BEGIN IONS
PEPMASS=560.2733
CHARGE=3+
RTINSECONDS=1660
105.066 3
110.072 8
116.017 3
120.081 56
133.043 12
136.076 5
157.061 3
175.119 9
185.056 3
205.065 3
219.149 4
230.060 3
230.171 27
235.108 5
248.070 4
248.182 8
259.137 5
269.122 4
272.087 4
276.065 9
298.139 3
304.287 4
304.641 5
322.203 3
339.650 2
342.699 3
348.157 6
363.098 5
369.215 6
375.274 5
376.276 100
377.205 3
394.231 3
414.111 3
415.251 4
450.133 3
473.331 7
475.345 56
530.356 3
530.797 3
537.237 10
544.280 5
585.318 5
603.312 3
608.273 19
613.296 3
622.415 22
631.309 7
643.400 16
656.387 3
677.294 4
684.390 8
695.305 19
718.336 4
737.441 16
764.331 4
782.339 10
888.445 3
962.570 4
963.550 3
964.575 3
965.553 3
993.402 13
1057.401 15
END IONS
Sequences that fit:
- (tmt)-M(ox)C(cam)ASSC(cam)DFVK(tmt), probability 99%
Modifications: a TMT 6/10/11-plex tag on the N-terminus, oxidation on M1, carbamidomethylation on C2, carbamidomethylation on C6 and a TMT 6/10/11-plex tag on K10; Elemental formula: C64[13C]8H117N15[15N]2O22S3; Calculated mass: 1677.7930 Da; Matched intensity: 70%; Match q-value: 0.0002; Protein match: Lymphocyte antigen 6H (Ly6h, F1LNW6); Organism: Rattus norvegicus; Neutral mass: 1677.798 Da
Annotation: 120.081 = Imm-F; 133.043 = Imm-C(cam); 230.060 = internal SC(cam)-H2O; 230.171 = whole tag; 248.070 = internal SC(cam); 276.065 = internal C(cam)D; 363.098 = internal SC(cam)D; 376.276 = y1; 377.205 = b1; 450.133 = internal SSC(cam)D; 475.345 = y2; 537.237 = b2; 608.273 = b3; 622.415 = y3; 631.309 = b4-CH4SO; 677.294 = b4-H2O; 695.305 = b4; 718.336 = b5-CH4SO; 737.441 = y4; 764.331 = b5-H2O; 782.339 = b5; 993.402 = b7-CH4SO; 1057.401 = b7

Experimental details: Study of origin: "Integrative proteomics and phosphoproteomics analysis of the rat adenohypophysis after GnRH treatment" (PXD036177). The sample was sourced from Rattus norvegicus. Sample conditions: material: adenohypophysis; multiplexed conditions: negative control and GnRH (gonadorelin) treated. Proteins were proteolysed with trypsin. These are HCD spectra acquired on Q Exactive HF.